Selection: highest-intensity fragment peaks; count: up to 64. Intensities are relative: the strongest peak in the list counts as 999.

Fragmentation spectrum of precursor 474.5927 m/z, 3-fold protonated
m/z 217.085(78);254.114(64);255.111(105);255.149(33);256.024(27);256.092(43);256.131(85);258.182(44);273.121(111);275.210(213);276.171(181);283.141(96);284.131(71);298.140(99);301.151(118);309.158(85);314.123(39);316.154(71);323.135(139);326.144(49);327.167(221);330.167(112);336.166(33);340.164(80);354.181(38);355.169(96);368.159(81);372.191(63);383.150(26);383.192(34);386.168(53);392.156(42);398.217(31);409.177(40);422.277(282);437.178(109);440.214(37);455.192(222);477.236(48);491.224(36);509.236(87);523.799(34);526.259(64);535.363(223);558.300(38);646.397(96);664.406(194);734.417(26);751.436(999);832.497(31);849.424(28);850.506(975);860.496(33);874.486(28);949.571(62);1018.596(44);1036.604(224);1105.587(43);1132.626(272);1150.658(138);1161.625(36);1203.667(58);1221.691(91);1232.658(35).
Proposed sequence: EAANSVVSEIFKK
Estimated confidence: 99%
Other contenders: n/a
Mods: none; Chemical formula: C63H104N16O21; Monoisotopic mass: 1420.7562 Da; Mass error: +0.1 ppm; Matched intensity: 72%; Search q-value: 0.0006; Protein match: Altered inheritance of mitochondria protein 23, mitochondrial (AIM23, P47015); Species: Saccharomyces cerevisiae
Interpreted peaks:
- b3-H2O, 254.114
- int ANS-H2O, 255.111
- y2-NH3, 258.182
- int ANS, 273.121
- y2, 275.210
- int FK, 276.171
- int NSV-H2O, 283.141
- int NSV, 301.151
- int SEI, 330.167
- b4-H2O, 368.159
- int ANSV, 372.191
- b4, 386.168
- y3, 422.277
- b5-H2O, 455.192
- int SEIF, 477.236
- y4, 535.363
- y5-H2O, 646.397
- y5, 664.406
- y6-NH3, 734.417
- y6, 751.436
- y7-H2O, 832.497
- y7, 850.506
- y8, 949.571
- y9-H2O, 1018.596
- y9, 1036.604
- y10-H2O, 1132.626
- y10, 1150.658
- y11-H2O, 1203.667
- y11, 1221.691

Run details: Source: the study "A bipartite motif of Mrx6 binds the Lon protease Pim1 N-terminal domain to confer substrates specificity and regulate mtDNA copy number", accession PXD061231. Species: Saccharomyces cerevisiae. The sample: material: mitochondria. Protein digestion was performed with trypsin. The spectra were recorded on impact II. Processing: isotope clusters collapsed and converted to charge 1; other peaks left as measured.